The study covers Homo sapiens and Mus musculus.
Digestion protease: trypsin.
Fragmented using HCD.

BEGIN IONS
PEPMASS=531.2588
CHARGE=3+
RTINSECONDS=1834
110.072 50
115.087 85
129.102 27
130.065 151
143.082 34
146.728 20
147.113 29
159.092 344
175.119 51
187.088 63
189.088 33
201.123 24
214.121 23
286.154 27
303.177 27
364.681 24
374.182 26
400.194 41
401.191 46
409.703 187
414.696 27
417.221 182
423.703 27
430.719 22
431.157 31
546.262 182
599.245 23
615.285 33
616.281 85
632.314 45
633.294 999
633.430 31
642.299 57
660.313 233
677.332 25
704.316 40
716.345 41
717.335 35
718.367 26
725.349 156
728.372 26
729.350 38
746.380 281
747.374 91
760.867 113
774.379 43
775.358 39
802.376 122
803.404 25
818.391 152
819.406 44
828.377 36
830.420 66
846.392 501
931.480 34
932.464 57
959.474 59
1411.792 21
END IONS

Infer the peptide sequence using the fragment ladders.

Neutral mass 1590.755 Da (precursor m/z 531.2588, 3+).

y series (read from the C-terminus; start 19.018, water plus a proton):
y1 175.119: +156.101 = R
y2 303.177: +128.058 = Q
y3 417.221: +114.044 = N
y4 546.262: +129.041 = E
y5 633.294: +87.032 = S
y6 746.380: +113.086 = L/I
y7 932.464: +186.084 = W
Subtract the last y ion from the whole peptide (MH+): 659.30 = a stretch that the mass alone does not identify

Beginning at a proton (1.007), read the b ions from the N-terminus:
b2 143.082: +142.075 = a gap consistent with A + A
b(n) 660.313: +517.231 = a stretch that the mass alone does not identify
b(n) 846.392: +186.079 = W
b(n) 959.474: +113.082 = L/I

These singly charged ions give only part of the sequence: [gap 142.075][gap 517.231]WLSENQR. L is written for L/I.

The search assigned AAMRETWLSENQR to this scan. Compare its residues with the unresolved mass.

142.075: AA, 142.074 by calculation
517.231: MRET, 517.232 by calculation
Total: 1590.757 Da calculated, 1590.755 Da from the precursor.

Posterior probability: 0.99
Peaks accounted for: 115.087 = a2, 143.082 = b2, 159.092 = immonium W, 175.119 = y1, 201.123 = int. LS, 286.154 = y2-NH3, 303.177 = y2, 400.194 = y3-NH3, 414.696 = b7-H2O^2+, 417.221 = y3, 423.703 = b7^2+, 546.262 = y4, 615.285 = y5-H2O, 632.314 = a6, 633.294 = y5, 642.299 = b6-H2O, 660.313 = b6, 716.345 = y11-H2O^2+, 725.349 = y11^2+, 728.372 = y6-H2O, 729.350 = y6-NH3, 746.380 = y6, 760.867 = y12^2+, 828.377 = b7-H2O, 846.392 = b7, 931.480 = a8, 932.464 = y7, 959.474 = b8